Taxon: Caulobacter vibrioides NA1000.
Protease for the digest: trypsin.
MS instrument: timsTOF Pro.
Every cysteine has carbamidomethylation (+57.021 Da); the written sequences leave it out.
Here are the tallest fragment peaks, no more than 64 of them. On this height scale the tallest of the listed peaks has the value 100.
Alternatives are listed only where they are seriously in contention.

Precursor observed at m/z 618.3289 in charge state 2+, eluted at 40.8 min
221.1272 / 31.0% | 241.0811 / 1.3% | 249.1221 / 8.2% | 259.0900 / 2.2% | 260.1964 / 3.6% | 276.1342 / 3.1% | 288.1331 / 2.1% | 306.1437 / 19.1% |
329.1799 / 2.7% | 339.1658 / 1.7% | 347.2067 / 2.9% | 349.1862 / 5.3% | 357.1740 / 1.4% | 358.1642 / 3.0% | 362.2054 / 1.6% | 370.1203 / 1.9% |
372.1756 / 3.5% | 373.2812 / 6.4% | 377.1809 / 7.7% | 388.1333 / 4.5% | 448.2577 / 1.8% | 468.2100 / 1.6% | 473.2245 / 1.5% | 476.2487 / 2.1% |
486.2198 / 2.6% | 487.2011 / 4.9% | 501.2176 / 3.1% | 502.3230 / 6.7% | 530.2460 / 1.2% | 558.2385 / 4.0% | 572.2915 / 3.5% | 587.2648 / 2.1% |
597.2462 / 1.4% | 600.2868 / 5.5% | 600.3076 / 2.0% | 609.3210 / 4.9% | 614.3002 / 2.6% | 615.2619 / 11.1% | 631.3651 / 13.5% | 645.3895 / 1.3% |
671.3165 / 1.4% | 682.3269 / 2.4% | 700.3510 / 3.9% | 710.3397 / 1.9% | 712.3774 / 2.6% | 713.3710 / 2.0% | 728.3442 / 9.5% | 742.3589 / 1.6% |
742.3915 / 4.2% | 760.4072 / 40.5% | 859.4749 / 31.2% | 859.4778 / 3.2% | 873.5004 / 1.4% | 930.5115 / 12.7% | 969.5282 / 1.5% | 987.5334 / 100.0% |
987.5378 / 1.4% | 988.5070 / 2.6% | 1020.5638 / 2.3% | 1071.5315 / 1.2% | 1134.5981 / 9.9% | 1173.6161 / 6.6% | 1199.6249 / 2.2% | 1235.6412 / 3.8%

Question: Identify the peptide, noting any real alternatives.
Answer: TFGAVEEEILK
Estimated probability: 0.99
Close rivals: none close

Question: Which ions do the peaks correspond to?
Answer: 260.1964 is y2, 373.2812 is y3, 502.3230 is y4, 631.3651 is y5, 760.4072 is y6, 859.4778 is y7, 930.5115 is y8, 987.5378 is y9, 1134.5981 is y10, 249.1221 is b2, 306.1437 is b3, 377.1809 is b4, 476.2487 is b5, 742.3915 is y6-H2O, 969.5282 is y9-H2O, 288.1331 is b3-H2O, 1071.5315 is b10-H2O, 221.1272 is a2, 349.1862 is a4, 448.2577 is a5, 609.3210 is precursor-H2O²⁺, 1235.6412 is precursor, 241.0811 is int EE-H2O, 259.0900 is int EE, 276.1342 is int FGA, 357.1740 is int GAVE, 372.1756 is int EEI, 388.1333 is int EEE, 487.2011 is int VEEE, 501.2176 is int EEEI

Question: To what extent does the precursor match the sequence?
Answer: By calculation the m/z is 618.3295, which means an error of -1.0 ppm.

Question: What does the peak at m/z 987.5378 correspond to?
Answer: m/z 987.5378 is assigned as y9, that is, the last 9 residues (GAVEEEILK), charge 1+.

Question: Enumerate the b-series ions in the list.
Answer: b2, b3, b4 and b5.

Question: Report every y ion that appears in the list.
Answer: y2, y3, y4, y5, y6, y7, y8, y9 and y10.